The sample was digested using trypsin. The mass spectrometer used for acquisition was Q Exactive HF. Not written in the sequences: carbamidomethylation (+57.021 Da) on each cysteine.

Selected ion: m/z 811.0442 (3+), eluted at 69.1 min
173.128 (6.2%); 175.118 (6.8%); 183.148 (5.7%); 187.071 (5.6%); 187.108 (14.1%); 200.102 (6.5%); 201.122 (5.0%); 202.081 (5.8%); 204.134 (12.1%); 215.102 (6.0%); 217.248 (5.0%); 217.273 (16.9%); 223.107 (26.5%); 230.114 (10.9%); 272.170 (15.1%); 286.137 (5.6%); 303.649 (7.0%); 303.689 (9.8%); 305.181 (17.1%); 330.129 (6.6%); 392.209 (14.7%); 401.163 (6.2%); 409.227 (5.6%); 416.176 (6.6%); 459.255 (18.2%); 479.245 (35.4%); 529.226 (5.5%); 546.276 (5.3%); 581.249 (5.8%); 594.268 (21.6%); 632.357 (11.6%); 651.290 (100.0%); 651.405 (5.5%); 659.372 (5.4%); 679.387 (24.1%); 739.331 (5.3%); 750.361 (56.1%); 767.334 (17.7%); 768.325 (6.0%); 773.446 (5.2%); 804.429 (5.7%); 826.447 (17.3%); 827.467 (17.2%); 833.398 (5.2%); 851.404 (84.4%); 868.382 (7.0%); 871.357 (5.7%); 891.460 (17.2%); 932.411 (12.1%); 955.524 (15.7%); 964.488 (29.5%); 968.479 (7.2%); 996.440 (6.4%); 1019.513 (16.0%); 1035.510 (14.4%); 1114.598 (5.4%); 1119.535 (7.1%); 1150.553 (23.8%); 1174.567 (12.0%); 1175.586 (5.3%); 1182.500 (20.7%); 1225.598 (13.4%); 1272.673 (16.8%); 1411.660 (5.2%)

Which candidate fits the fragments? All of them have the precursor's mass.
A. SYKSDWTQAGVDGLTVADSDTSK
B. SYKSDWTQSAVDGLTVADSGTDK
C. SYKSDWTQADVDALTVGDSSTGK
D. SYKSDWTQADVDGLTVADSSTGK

Answer: C
Series b and y, matched ions: 4 for A, 4 for B, 15 for C and 11 for D.

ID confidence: 99%
Annotated peaks: 204.134 -> y2 +GK, 305.181 -> y3 +T, 392.209 -> y4 +S, 479.245 -> y5 +S, 594.268 -> y6 +D, 651.290 -> y7 +G, 750.361 -> y8 +V, 851.404 -> y9 +T, 964.488 -> y10 +L, 1150.553 -> y12 +DA, 581.249 -> b5, 767.334 -> b6 +W, 868.382 -> b7 +T, 996.440 -> b8 +Q, 1182.500 -> b10 +AD, 187.108 -> y2-NH3, 833.398 -> y9-H2O, 223.107 -> a2, 173.128 -> TV-CO internal, 187.071 -> AD internal, 200.102 -> QA internal, 201.122 -> TV internal, 215.102 -> DV internal, 230.114 -> TQ internal, 286.137 -> ADV internal, 330.129 -> DVD internal, 401.163 -> ADVD internal, 416.176 -> TQAD internal